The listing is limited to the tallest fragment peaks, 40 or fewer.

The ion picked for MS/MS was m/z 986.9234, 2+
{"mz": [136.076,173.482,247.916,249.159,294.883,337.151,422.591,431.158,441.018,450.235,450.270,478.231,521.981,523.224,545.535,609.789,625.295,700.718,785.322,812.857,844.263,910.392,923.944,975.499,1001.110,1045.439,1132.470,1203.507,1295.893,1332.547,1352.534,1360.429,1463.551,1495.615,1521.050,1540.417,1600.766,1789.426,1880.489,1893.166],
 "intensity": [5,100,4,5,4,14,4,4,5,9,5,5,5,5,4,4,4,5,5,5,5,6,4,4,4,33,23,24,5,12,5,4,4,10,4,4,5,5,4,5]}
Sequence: GSGYLYEASPYC[Carbamidomethyl]SYAER (highly likely)
Error: +0.7 ppm
Explained intensity: 38%
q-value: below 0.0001
Protein match: Uncharacterized protein (CHLRE_16g680700v5, A8J3W1)
Precursor neutral mass: 1971.832 Da
Residues whose order the peaks leave open: G1-L5, P10-Y11, S13-R17
Peak assignments:
y8+	1045.439
y10+	1203.507
y9+	1132.470
y11+	1332.547
y12+	1495.615
a5+	450.235
b9-H2O+	910.392
y6+	785.322
b5+	478.231
imm Y	136.076
y8++	523.224
y5+	625.295

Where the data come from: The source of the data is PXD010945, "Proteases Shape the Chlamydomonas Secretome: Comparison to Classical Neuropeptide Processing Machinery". Sample from Chlamydomonas reinhardtii. Recorded for this sample: material: soluble secretome of mating gametes; extract: SDS-PAGE gel slice, tryptic digest. Proteins were proteolysed with trypsin. Mass spectrometer Orbitrap Fusion, fragmentation HCD.